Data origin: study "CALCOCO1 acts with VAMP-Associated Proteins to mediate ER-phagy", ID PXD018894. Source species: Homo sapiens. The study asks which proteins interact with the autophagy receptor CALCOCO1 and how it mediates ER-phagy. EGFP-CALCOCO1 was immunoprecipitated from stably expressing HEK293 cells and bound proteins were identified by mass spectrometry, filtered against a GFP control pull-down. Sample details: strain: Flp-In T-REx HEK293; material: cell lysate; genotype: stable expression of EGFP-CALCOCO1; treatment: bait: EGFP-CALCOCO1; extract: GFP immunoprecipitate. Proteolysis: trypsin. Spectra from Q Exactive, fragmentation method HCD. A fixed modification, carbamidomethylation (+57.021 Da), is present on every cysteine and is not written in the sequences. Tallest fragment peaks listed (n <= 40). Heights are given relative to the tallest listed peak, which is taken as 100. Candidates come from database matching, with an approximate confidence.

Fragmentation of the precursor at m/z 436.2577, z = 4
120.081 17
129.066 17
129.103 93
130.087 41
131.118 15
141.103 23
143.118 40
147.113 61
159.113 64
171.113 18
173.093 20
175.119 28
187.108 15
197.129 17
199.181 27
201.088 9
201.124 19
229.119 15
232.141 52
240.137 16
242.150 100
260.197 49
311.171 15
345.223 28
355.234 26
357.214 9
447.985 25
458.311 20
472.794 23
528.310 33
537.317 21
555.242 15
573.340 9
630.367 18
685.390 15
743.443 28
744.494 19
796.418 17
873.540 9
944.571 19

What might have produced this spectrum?
AGLLQSVEAEKDKILK, probability 99%

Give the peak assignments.
129.066,b2+
129.103,y1-H2O+
130.087,y1-NH3+
143.118,int(GL-CO)
147.113,y1+
159.113,int(SV-CO)
171.113,int(GL)
173.093,int(EA-CO)
187.108,int(SV)
201.088,int(EA)
201.124,int(VE-CO)
229.119,int(VE)
242.150,b3+
260.197,y2+
355.234,b4+
357.214,int(DKI)
472.794,y8++
528.310,y9-H2O++
537.317,y9++
630.367,y11++
685.390,y12-H2O++
744.494,y6+
873.540,y7+
944.571,y8+

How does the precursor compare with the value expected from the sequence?
Calc. m/z 436.2569, error +1.8 ppm.

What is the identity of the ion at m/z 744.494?
Ion: y6+. m/z: 744.494. Corresponds to the last 6 residues (KDKILK), charge 1+.